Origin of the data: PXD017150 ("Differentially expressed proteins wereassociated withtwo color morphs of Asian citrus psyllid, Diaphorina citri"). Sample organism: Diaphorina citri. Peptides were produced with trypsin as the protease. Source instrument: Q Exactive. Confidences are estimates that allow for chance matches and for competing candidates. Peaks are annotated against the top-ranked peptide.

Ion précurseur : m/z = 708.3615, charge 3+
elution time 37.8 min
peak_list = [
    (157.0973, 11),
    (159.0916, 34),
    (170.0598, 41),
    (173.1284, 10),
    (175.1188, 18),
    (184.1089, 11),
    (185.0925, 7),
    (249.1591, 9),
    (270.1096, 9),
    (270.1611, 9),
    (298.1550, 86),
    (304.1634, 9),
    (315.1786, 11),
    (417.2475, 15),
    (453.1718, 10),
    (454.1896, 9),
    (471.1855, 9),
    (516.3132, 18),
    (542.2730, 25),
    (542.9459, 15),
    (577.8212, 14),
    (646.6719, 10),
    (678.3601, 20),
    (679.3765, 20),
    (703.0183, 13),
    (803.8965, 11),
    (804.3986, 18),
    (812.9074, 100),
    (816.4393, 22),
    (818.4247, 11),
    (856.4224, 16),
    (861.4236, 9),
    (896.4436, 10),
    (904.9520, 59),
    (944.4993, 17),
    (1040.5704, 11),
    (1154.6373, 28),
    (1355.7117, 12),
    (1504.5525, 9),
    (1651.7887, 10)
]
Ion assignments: y15^2 812.91, b2-NH3 298.16, y17^2 904.95, immonium W 159.09, y9 1154.64, internal IQHY 542.27, y6 816.44, y12^2 678.36, y5 679.38, y15-H2O^2+i 804.40, y4 516.31, y1 175.12, y7 944.50, y16^2 856.42, y3 417.25, y9^2 577.82, y12 1355.71, y15-H2O^2 803.90, y8-NH3 1040.57, internal PS-CO 157.10, b2 315.18, y17-NH3^2 896.44, internal PGD 270.11, internal PGDGGS 471.19, y2 304.16, internal PS 185.09
Top hit: WKPSPGDGGSPIQHYVIER (0.99)
Modified residues: none; Molecular formula: C96H143N27O28; Intensity explained: 78%; Protein: LOW QUALITY PROTEIN: twitchin-like (LOC103512392, A0A3Q0IZK0); Precursor neutral mass: 2122.063 Da